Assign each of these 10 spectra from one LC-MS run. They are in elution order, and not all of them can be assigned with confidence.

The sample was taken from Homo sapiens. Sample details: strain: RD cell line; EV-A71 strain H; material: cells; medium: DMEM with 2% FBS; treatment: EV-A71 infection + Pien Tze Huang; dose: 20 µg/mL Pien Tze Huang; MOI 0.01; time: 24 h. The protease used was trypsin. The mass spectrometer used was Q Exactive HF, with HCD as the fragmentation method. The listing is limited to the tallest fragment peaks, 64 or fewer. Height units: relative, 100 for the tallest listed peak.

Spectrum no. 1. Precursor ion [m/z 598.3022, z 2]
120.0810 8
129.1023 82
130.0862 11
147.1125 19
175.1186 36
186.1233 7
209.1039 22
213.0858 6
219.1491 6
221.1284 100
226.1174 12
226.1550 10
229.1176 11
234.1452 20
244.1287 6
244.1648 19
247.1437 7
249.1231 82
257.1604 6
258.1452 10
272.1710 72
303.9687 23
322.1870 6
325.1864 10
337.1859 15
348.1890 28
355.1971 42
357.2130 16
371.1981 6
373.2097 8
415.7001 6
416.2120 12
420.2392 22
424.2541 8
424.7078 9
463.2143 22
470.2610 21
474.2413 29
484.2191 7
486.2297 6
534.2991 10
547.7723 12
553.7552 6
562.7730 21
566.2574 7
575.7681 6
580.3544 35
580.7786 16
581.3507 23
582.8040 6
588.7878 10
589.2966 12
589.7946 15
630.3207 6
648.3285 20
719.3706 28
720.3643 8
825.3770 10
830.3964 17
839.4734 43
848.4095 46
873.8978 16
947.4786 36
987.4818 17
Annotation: 147.1125 = y1 +K; 234.1452 = y2 +S; 463.2143 = y4 +N[Deamidated]N; 648.3285 = y6 +GK; 719.3706 = y7 +A; 947.4786 = y9 +VE; 474.2413 = y9^2; 547.7723 = y10^2 +F; 249.1231 = b2 +TF; 348.1890 = b3 +V; 848.4095 = b8; 424.7078 = b8^2; 129.1023 = y1-H2O; 130.0862 = y1-NH3; 630.3207 = y6-H2O; 830.3964 = b8-H2O; 415.7001 = b8-H2O^2; 221.1284 = a2; 589.2966 = prec-H2O^2; 589.7946 = prec-NH3^2; 186.1233 = GK internal; 219.1491 = FV-CO internal; 229.1176 = VE internal; 244.1287 = KN[Deamidated] internal; 247.1437 = FV internal; 257.1604 = AGK internal; 120.0810 = F immonium
Putative IDs:
#1 TFVEAGKN[Deamidated]NSK | 70%
#2 TFVEAGKNN[Deamidated]SK | 30%

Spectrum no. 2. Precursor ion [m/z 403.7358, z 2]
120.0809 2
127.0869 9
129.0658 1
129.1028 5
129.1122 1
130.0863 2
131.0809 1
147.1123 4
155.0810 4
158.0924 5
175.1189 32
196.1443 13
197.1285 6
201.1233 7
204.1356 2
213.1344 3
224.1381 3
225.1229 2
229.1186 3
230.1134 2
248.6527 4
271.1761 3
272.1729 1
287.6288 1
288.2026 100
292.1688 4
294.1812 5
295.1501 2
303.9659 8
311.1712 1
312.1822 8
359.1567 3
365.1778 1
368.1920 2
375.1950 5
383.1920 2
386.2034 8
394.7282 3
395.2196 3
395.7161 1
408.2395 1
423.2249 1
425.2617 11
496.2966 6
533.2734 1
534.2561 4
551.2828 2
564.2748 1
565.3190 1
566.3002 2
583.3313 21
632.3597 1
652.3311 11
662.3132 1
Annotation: no assignments
Putative IDs: no reliable match

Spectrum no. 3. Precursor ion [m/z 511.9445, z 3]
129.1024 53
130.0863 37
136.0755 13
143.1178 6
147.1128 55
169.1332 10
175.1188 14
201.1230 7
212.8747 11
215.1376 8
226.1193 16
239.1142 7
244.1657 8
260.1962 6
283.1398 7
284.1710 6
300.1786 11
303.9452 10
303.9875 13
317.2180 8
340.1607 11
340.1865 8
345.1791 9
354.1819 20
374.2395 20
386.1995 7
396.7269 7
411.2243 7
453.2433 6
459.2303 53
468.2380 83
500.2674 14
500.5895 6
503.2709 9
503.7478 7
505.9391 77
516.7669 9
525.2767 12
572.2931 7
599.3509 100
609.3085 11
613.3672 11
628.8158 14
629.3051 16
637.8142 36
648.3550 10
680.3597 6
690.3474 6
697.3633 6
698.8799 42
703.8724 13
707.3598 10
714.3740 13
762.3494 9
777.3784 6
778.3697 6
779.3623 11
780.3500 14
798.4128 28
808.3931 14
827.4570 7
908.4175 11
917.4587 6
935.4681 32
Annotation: no assignments
Putative IDs: none found

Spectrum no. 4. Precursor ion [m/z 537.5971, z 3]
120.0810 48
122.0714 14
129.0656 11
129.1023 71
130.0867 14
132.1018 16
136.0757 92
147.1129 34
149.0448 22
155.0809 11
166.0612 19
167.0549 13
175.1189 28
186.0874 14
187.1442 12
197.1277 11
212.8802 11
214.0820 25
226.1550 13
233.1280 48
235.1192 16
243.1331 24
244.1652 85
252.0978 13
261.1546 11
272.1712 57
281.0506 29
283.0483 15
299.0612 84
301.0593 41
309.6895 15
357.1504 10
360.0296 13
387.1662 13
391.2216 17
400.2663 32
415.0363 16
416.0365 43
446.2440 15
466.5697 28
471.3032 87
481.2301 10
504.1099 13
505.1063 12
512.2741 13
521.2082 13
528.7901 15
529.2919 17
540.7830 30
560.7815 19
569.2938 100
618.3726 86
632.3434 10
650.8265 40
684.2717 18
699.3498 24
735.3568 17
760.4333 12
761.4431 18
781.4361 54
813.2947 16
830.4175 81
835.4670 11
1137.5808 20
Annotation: 175.1189 = y1 +R; 272.1712 = y2 +P; 400.2663 = y3 +K; 471.3032 = y4 +A; 618.3726 = y5 +F; 309.6895 = y5^2; 781.4361 = y6 +Y; 391.2216 = y6^2; 512.2741 = y9^2 +GGQ; 540.7830 = y10^2 +G; 1137.5808 = y11 +G; 569.2938 = y11^2; 650.8265 = y12^2 +Y; 699.3498 = y13^2 +P; 466.5697 = y13^3; 214.0820 = b3 +S[Dehydrated]SG; 560.7815 = y11-NH3^2; 684.2717 = b9-H2O; 129.0656 = a2; 186.0874 = a3; 155.0809 = GP internal; 226.1550 = KP internal; 120.0810 = F immonium; 136.0757 = Y immonium
Putative IDs:
#1 S[Dehydrated]SGPYGGGGQYFAKPR | 45%
#2 SS[Dehydrated]GPYGGGGQYFAKPR | 45%

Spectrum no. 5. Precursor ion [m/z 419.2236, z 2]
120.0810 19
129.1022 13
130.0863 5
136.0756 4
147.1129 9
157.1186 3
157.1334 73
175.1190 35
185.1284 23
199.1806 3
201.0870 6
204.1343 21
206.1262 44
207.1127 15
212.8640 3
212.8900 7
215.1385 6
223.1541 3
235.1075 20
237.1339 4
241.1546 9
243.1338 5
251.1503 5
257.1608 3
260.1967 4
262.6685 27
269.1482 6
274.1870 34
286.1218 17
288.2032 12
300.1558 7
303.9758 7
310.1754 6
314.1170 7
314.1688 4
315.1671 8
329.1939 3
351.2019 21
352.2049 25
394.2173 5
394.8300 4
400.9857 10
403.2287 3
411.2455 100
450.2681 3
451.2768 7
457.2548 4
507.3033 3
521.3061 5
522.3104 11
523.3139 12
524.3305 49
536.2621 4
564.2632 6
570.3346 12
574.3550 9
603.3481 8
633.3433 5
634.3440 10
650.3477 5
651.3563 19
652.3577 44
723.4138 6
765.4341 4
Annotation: 175.1190 = y1 +R; 274.1870 = y2 +V; 411.2455 = y3 +H; 524.3305 = y4 +I; 262.6685 = y4^2; 314.1170 = b3 +C[Pyro-carbamidomethyl]GI; 564.2632 = b5 +IH; 257.1608 = y2-NH3; 394.2173 = y3-NH3; 507.3033 = y4-NH3; 286.1218 = a3; 536.2621 = a5
Putative IDs:
#1 C[Pyro-carbamidomethyl]GIIHVR | 50%

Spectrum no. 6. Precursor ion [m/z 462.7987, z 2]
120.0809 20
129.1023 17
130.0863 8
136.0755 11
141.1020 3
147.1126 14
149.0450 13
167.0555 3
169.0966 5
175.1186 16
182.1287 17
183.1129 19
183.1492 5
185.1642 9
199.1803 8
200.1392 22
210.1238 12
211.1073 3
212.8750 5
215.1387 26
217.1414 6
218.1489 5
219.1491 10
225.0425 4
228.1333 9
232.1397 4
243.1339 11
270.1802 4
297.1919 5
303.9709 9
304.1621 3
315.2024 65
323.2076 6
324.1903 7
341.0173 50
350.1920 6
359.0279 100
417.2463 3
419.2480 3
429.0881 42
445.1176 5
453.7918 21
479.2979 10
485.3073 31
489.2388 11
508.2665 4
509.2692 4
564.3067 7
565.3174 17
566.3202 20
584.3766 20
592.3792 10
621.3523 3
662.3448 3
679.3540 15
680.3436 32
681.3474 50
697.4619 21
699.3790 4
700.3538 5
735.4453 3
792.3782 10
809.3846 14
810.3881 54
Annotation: 147.1126 = y1 +K; 584.3766 = y5; 697.4619 = y6 +L; 228.1333 = b2 +QV; 566.3202 = b5 +LKD[Dehydrated]; 129.1023 = y1-H2O; 130.0863 = y1-NH3; 210.1238 = b2-H2O; 211.1073 = b2-NH3; 323.2076 = b3-H2O; 324.1903 = b3-NH3; 200.1392 = a2; 453.7918 = prec-H2O^2
Putative IDs:
#1 QVLKD[Dehydrated]LVK | 65%

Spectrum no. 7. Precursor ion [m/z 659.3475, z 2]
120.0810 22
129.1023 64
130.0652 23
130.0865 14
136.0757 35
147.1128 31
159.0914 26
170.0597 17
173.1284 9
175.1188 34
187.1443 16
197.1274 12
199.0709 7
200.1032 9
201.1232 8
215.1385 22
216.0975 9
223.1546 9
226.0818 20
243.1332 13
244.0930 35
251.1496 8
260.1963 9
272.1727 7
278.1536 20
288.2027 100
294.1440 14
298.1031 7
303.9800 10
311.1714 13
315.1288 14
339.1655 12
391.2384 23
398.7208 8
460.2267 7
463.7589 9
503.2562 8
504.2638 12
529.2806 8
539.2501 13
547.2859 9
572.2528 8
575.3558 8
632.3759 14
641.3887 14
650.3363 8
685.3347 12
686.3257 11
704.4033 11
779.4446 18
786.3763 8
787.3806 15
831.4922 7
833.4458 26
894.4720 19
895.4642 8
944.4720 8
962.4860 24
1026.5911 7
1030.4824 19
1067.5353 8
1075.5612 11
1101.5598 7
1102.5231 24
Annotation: 175.1188 = y1 +R; 288.2027 = y2 +L; 632.3759 = y5 +KTD; 779.4446 = y6 +F; 894.4720 = y7 +D; 547.2859 = y9^2 +AQ; 539.2501 = b5; 686.3257 = b6 +F; 1030.4824 = b9 +KTD; 503.2562 = y8-NH3^2; 1075.5612 = y9-H2O; 278.1536 = b3-H2O; 197.1274 = a2; 650.3363 = prec-H2O^2; 315.1288 = AQD internal; 120.0810 = F immonium
Putative IDs:
#1 E[Dehydrated]IAQDFKTDLR | 80%

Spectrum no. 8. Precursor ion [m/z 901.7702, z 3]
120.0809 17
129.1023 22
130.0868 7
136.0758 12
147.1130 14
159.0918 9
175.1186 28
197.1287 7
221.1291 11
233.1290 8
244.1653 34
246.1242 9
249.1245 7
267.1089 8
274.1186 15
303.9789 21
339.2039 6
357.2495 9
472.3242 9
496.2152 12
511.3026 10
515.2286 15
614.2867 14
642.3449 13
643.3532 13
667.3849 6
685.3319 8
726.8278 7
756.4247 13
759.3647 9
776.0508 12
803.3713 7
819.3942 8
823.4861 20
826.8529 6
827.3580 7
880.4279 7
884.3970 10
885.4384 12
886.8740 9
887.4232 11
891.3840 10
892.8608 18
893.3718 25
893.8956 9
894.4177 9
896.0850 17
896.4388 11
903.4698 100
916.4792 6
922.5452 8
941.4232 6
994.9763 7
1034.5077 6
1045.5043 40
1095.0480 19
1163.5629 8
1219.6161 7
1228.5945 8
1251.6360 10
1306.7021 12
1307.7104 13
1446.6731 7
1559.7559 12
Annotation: 175.1186 = y1 +R; 667.3849 = y5; 823.4861 = y7 +GV; 922.5452 = y8 +V; 819.3942 = y15^2; 994.9763 = y18^2 +SE[Cation:Na]I; 1045.5043 = y19^2 +T; 1095.0480 = y20^2 +V; 1163.5629 = y21^2 +H; 776.0508 = y21^3; 249.1245 = b2 +TF; 515.2286 = b4 +EH; 614.2867 = b5 +V; 726.8278 = b13^2; 826.8529 = b15^2 +AE; 891.3840 = b16^2 +E; 221.1291 = a2; 896.0850 = prec-NH3^3; 120.0809 = F immonium; 827.3580 = b15^2 iso1
Putative IDs:
#1 TFEHVTSEIGAEEAEEVGVEHLLR, carrying a sodium ion in place of a proton (+21.982 Da) at an undetermined site | 90%

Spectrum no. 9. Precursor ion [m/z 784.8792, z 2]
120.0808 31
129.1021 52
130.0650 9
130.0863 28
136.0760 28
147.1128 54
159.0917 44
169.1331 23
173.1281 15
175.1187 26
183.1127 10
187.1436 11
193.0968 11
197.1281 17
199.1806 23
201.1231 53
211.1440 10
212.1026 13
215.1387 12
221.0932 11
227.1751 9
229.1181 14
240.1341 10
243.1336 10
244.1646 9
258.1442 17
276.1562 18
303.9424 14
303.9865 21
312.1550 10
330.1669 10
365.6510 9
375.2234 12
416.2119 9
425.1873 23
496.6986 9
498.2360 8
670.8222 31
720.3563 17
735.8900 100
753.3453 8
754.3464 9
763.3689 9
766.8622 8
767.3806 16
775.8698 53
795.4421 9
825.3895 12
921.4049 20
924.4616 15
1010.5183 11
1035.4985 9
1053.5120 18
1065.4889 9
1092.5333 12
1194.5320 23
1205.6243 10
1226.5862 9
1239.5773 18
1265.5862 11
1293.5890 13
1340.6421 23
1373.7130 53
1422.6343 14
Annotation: 147.1128 = y1 +K; 276.1562 = y2 +E; 375.2234 = y3 +V; 825.3895 = y7; 924.4616 = y8 +V; 1053.5120 = y9 +E; 1239.5773 = y10 +W; 1340.6421 = y11 +T; 670.8222 = y11^2; 720.3563 = y12^2 +V; 229.1181 = b2 +EV; 330.1669 = b3 +T; 1065.4889 = b9; 1194.5320 = b10 +E; 1293.5890 = b11 +V; 1422.6343 = b12 +E; 129.1021 = y1-H2O; 130.0863 = y1-NH3; 258.1442 = y2-H2O; 1035.4985 = y9-H2O; 312.1550 = b3-H2O; 498.2360 = b4-H2O; 201.1231 = a2; 775.8698 = prec-H2O^2; 159.0917 = W immonium
Putative IDs:
#1 EVTWEVLEGEVEK with a sodium ion in place of a proton (+21.982 Da); the site is not settled | 90%

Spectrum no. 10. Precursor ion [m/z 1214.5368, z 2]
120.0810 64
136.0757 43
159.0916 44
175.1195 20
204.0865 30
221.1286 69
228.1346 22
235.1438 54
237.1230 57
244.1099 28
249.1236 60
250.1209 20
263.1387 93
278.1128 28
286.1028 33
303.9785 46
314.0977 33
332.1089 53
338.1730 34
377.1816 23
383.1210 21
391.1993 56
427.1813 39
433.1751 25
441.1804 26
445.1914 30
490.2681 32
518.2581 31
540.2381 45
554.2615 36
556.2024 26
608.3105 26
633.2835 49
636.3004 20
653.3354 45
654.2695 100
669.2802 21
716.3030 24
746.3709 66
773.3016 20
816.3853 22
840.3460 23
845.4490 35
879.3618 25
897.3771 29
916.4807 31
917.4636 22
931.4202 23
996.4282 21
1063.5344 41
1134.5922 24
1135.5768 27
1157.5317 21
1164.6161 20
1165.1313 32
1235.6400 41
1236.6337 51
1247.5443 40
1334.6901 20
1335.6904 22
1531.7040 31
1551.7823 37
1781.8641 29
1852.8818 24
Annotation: 237.1230 = y2 +FA; 338.1730 = y3 +T; 540.2381 = y5 +N[Deamidated]S; 654.2695 = y6 +N; 840.3460 = y7 +W; 897.3771 = y8 +G; 996.4282 = y9 +V; 263.1387 = b2 +VY; 490.2681 = b4 +IN; 653.3354 = b5 +Y; 816.3853 = b6 +Y; 931.4202 = b7 +D; 1247.5443 = b10 +MNA; 1531.7040 = b13 +ANV; 879.3618 = y8-H2O; 636.3004 = b5-NH3; 235.1438 = a2; 391.1993 = YIN internal; 441.1804 = NYY internal; 554.2615 = YINY internal; 556.2024 = NYYD internal; 120.0810 = F immonium; 136.0757 = Y immonium; 159.0916 = W immonium
Putative IDs:
#1 VYINYYDMNAANVGWNN[Deamidated]STFA | 75%
#2 VYINYYDMNAANVGWN[Deamidated]NSTFA | 20%